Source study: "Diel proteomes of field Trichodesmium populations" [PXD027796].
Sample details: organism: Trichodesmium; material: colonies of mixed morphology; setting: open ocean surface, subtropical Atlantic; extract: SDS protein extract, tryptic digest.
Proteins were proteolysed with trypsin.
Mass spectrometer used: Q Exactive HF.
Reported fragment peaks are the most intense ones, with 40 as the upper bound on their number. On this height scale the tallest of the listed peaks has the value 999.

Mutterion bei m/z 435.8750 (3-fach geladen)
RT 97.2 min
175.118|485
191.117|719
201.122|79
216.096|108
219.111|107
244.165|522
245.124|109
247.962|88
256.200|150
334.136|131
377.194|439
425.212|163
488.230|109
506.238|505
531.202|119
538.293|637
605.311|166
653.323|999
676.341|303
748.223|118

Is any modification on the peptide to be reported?
Modifications to report: none.

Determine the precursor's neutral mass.
Take the m/z, subtract 1.00728, multiply what remains by 3, and you get 1304.603 Da.

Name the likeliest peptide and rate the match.
1. NTADEVAVEAMR	almost certain

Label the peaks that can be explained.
{"175.12": "y1", "216.10": "b2", "377.19": "y3", "488.23": "y4-H2O", "506.24": "y4", "531.20": "b5", "605.31": "y5", "676.34": "y6"}
Looks chimeric with: AFDIYSR/2 at m/z 436.22, with b2 219.11, b3 334.14, y3 425.21, y4 538.29, y5 653.32